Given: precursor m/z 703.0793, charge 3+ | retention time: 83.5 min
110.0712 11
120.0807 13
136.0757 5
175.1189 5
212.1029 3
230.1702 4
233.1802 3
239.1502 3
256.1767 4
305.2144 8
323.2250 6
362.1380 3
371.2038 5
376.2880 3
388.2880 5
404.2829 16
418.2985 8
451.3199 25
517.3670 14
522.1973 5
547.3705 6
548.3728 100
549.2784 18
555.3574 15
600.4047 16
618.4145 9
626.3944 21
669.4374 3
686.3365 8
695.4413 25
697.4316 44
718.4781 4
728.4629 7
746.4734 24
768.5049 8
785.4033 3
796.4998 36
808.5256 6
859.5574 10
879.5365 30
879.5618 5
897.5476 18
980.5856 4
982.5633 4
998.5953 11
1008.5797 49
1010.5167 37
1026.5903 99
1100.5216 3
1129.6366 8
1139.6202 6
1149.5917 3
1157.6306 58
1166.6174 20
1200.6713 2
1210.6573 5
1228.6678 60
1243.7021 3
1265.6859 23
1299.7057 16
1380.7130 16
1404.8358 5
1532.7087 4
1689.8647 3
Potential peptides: {"[TMTpro]-IHAAVTEMAALFPK[TMTpro]": "firm"}
Modifications: a TMTpro tag on the N-terminus and a TMTpro tag on K14; Chemical formula: C85[13C]14H161N19[15N]4O24S; Precursor mass error: +0.2 ppm; Intensity explained: 69%; Cleavages seen: 13 of 13; Protein's organism: Rattus norvegicus; Measured neutral mass: 2106.216 Da
Peaks accounted for:
  110.0712 Imm-H
  120.0807 Imm-F
  305.2144 whole tag
  362.1380 TEM internal
  418.2985 b(1)
  451.3199 y(1)
  548.3728 y(2)
  555.3574 b(2)
  626.3944 b(3)
  669.4374 a(4)
  695.4413 y(3)
  697.4316 b(4)
  768.5049 a(5)
  796.4998 b(5)
  808.5256 y(4)
  879.5365 b(6)-H2O
  879.5618 y(5)
  897.5476 b(6)
  998.5953 a(7)
  1008.5797 b(7)-H2O
  1026.5903 b(7)
  1129.6366 a(8)
  1139.6202 b(8)-H2O
  1157.6306 b(8)
  1200.6713 a(9)
  1210.6573 b(9)-H2O
  1228.6678 b(9)
  1299.7057 b(10)

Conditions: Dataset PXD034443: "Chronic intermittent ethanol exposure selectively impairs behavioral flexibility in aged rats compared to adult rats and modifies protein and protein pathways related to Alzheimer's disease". The origin of the sample is Rattus norvegicus. Experimental condition: material: hippocampus; time: aged (70 weeks old at start); tmt mix: ethanol gavage and water gavage rats; fraction: 19. Proteolysis: trypsin. The experiment used Q Exactive HF as its mass spectrometer.